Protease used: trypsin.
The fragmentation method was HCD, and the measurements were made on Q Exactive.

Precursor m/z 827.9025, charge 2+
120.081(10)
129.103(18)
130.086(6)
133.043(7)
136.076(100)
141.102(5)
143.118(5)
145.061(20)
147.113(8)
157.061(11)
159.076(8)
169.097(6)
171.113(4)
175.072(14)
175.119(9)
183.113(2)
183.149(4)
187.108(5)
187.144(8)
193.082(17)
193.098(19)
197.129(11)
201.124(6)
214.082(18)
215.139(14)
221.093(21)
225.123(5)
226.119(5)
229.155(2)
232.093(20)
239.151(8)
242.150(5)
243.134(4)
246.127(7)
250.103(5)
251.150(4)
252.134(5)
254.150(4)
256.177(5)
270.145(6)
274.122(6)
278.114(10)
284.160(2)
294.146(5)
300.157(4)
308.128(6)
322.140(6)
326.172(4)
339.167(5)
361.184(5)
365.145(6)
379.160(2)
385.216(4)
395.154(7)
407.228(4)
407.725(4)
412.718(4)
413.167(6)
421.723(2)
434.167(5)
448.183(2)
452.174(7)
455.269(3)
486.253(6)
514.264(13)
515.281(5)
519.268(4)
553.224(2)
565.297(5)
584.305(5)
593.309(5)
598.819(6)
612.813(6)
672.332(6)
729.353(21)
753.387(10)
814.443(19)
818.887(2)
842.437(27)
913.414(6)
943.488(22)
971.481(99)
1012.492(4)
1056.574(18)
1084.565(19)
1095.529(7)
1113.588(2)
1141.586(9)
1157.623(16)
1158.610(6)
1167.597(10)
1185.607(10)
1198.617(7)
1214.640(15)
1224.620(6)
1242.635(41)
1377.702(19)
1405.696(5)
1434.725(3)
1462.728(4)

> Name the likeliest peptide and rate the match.
VREEGTGLELTGYGSS
Certainty: very strong
Lower-ranked matches: none

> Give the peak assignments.
Y immonium	136.08
b9	971.48
b12	1242.64
b8	842.44
a9	943.49
internal GY	221.09
b7	729.35
internal GS	145.06
y3-H2O	232.09
b10	1084.57
internal GY-CO	193.10
a13	1377.70
a8	814.44
a10	1056.57
y2	193.08
a11	1157.62
a12	1214.64
internal LT	215.14
y2-H2O	175.07
b4	514.26
internal LT-H2O	197.13
b11-H2O	1167.60
internal GYG	278.11
b11	1185.61
internal GT	159.08
internal LT-CO	187.14
b2-NH3	239.15
y5-H2O	452.17
y4-H2O	395.15
internal GYGS	365.15
b6	672.33
b12-H2O	1224.62
internal TGY	322.14
y4	413.17
b12-H2O++	612.81
b11++	593.31
b13	1405.70
b2	256.18
internal LE-H2O	225.12
y3	250.10
b11-H2O++	584.31
internal GL-CO	143.12
internal LE	243.13
b14	1462.73
internal GL	171.11
internal GLE	300.16
b8-H2O++	412.72
b3	385.22
a14	1434.73
b8++	421.72
internal TGYG	379.16
y6-H2O	553.22
p-H2O++	818.89